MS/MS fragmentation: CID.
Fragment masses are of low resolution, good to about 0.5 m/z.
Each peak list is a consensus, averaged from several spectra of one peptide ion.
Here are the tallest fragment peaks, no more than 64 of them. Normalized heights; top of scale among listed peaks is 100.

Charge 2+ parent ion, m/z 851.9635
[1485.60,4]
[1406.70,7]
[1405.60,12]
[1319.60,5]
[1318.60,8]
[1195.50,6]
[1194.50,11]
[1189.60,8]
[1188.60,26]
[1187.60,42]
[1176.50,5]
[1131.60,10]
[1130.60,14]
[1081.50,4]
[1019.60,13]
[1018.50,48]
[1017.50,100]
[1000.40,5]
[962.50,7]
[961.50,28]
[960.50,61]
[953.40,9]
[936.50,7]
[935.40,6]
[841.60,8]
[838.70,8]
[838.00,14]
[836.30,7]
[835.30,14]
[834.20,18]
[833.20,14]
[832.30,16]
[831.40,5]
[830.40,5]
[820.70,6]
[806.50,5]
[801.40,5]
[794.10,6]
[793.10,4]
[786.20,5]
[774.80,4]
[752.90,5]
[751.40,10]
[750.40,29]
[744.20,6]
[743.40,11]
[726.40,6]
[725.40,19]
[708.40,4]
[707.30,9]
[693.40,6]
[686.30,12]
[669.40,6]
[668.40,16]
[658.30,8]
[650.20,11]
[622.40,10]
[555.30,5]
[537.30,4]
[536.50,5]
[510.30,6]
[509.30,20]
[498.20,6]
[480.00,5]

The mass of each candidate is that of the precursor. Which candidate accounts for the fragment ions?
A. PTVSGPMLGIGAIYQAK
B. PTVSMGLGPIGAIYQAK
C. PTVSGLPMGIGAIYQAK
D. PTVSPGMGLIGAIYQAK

Option B.

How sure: firm, 98%
Assignments: 1017.50 -> y10+ | 960.50 -> y9+ | 1018.50 -> y10+ 13C | 1187.60 -> y12+ | 750.40 -> y7+ | 961.50 -> y9+ 13C | 1188.60 -> y12+ 13C | 509.30 -> y4+ | 725.40 -> b8-H2O+ | 668.40 -> b7-H2O+ | 1130.60 -> y11+ | 686.30 -> b7+ | 1405.60 -> y14+ | 1194.50 -> b13+ | 743.40 -> b8+ | 751.40 -> y7+ 13C | 622.40 -> y5+ | 1131.60 -> y11+ 13C | 953.40 -> b10+ | 658.30 -> a7+ | 1318.60 -> y13+ | 1406.70 -> y14+ 13C | 726.40 -> b8-H2O+ 13C | 510.30 -> y4+ 13C | 498.20 -> b5-H2O+ | 1195.50 -> b13+ 13C | 669.40 -> b7-H2O+ 13C | 935.40 -> b10-H2O+ | 693.40 -> y6+ | 752.90 -> y15++ | 555.30 -> b6-H2O+ | 1319.60 -> y13+ 13C | 1176.50 -> b13-H2O+ | 1000.40 -> y10-NH3+ | 1081.50 -> b12+ | 1485.60 -> b15+